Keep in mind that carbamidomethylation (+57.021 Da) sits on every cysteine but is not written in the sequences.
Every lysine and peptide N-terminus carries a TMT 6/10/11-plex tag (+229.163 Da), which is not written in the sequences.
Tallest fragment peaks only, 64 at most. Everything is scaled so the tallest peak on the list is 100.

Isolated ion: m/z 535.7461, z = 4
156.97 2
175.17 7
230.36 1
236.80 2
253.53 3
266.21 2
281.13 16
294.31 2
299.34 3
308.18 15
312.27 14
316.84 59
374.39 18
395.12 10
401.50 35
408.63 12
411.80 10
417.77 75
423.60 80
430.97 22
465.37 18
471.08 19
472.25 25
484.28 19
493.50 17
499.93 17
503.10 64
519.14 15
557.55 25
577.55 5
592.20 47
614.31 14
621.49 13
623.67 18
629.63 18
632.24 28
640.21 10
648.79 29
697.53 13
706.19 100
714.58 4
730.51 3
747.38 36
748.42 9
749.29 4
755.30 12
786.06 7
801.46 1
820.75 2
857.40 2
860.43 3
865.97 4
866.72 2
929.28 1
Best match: SAGSLRPSQS(ph)LDCCHR [medium] / SAGSLRPS(ph)QSLDCCHR [very low]
Positional isomers that this scan does not fully resolve.
Protein match: DENN domain-containing protein 1C (DENND1C, Q8IV53)
Position in protein: 573-588
Species: Homo sapiens
Ions assigned, assuming the first: 175.17 y1, 294.31 y2-H2O, 312.27 y2, 316.84 y4(2+), 374.39 y5(2+), 401.50 b6(2+), 430.97 y6(2+), 465.37 y7-H3PO4(2+), 472.25 y3, 484.28 b8-H2O(2+), 493.50 b8(2+), 557.55 b9(2+), 592.20 b10-H3PO4(2+), 614.31 y4-H2O, 621.49 y10-H3PO4(2+) or y9(2+), 632.24 y4, 648.79 b11-H3PO4(2+), 697.53 b11(2+), 706.19 b12-H3PO4(2+), 747.38 y5, 755.30 b12(2+), 786.06 b13-H3PO4(2+), 860.43 y6, 865.97 b14-H3PO4(2+)

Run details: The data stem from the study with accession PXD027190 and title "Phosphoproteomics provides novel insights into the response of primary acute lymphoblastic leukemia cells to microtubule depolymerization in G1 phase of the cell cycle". Source organism: Homo sapiens. Recorded for this sample: strain: ALL-5 primary acute lymphoblastic leukemia cells; material: cells (G1 phase, elutriated); health: acute lymphoblastic leukemia; medium: Iscove's Modified Dulbecco's Medium with supplements; extract: phosphopeptide enriched (TiO2 and Fe-NTA). Proteins were digested with trypsin. Instrument for these spectra: Orbitrap Fusion Lumos. Fragment tolerance: 0.5 m/z.